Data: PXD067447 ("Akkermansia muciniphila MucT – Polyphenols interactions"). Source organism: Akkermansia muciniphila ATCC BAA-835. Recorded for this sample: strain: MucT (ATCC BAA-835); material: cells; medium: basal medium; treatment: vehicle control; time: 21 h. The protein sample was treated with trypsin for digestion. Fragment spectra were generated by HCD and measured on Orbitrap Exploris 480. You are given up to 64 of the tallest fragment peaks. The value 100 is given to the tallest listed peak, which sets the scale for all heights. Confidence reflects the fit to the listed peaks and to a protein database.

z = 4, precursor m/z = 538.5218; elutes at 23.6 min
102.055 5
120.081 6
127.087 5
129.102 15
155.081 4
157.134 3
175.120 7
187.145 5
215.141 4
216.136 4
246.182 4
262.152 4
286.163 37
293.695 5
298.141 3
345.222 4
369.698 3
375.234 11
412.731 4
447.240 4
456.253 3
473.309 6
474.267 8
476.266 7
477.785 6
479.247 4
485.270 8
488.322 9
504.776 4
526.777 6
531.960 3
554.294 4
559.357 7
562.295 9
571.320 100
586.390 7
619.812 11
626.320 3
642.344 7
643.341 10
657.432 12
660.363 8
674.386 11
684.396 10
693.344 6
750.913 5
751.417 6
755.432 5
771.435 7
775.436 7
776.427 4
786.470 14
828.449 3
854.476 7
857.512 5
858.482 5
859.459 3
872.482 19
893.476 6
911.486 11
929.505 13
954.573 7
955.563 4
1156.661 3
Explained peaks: immonium E 102.06, immonium F 120.08, y1 175.12, y5++ 293.70, y9++ 526.78, y10++ 562.30, y5 586.39, y11++ 619.81, y12++ 693.34
Likeliest peptide: KTHNEGVFDAYTSDIRAAR (90%)
Modified residues: none | Chemical formula: C92H143N29O31 | Calculated mass: 2150.0505 Da | Error: +3.5 ppm | Explained intensity: 11% | Cleavages seen: 6 of 18 | From protein: Formate acetyltransferase (Amuc_1543, B2ULH7) | Protein positions: 149-167 | Organism: Akkermansia muciniphila | Measured neutral mass: 2150.058 Da | Residues whose order the peaks leave open: K1-V7, Y11-D14, I15-A18
Likely co-fragmented peptide: LTDKTTPAEALQVVK/3 at m/z 538.64, with b2 215.14, y2 246.18, y4 473.31, y6 657.43, b6 660.36, y7 786.47, b8 828.45, y8 857.51, y11 1156.66